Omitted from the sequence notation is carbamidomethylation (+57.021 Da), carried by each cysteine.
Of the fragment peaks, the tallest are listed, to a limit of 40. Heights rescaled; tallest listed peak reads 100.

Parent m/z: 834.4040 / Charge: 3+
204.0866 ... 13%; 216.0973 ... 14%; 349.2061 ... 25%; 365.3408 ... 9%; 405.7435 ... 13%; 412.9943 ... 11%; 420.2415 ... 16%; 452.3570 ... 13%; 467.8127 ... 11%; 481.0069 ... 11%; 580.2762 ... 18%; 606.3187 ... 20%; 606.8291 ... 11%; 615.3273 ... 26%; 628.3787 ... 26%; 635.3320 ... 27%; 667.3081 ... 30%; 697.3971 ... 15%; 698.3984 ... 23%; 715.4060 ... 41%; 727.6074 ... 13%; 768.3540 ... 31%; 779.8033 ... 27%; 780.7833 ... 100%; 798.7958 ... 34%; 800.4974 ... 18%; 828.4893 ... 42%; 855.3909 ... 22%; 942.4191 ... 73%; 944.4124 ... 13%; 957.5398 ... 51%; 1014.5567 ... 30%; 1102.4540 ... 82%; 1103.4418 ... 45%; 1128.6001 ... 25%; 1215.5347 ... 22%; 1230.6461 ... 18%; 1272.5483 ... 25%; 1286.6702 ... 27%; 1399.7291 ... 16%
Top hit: RGSITLSIEGNTGLCSSTSCATTK
Confidence: very strong, 99%
Also possible: none found
Modifications: only the fixed ones; Elemental formula: C99H173N31O40S2; Monoisotopic mass: 2500.1898 Da; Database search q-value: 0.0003; Protein match: LRR receptor-like serine/threonine-protein kinase IOS1 (IOS1, Q9C8I6); Location: 482-505; Order not fixed by the main ion series: R1-L6, T22-K24
What each peak is: internal NT at 216.10, y3 at 349.21, b8-H2O++ at 405.74, y4 at 420.24, y5 at 580.28, b12-H2O++ at 606.32, b12++ at 615.33, b6 at 628.38, b13-NH3++ at 635.33, y6 at 667.31, b7-H2O at 697.40, b7 at 715.41, y7 at 768.35, a8 at 800.50, b8 at 828.49, y8 at 855.39, y9 at 942.42, b9 at 957.54, b10 at 1014.56, y10 at 1102.45, b11 at 1128.60, y11 at 1215.53, y12 at 1272.55, b13 at 1286.67

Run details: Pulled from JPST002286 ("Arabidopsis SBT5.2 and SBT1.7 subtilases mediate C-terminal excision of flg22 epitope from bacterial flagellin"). The study sought Arabidopsis apoplastic proteases that cleave bacterial flagellin at the C-terminus of the flg22 epitope. Proteins secreted into submerged culture medium were separated by native two-dimensional electrophoresis, active gel pieces were found with a fluorescence-quenching substrate and identified by in-gel digestion proteomics. Flagellin digests made with medium from wild-type and subtilase mutant plants were compared, and the leaf apoplast proteome was compared with the submerged culture medium proteome. Recorded for this sample: organism: Arabidopsis thaliana; strain: Columbia; material: native 2D gel piece of submerged culture medium; genotype: wild type; medium: B5 liquid medium with 1% sucrose; extract: in-gel Lys-C/trypsin digest; in-gel activity: highest active spot. The enzyme used for digestion was trypsin. The instrument was Q Exactive, and the fragmentation method was HCD.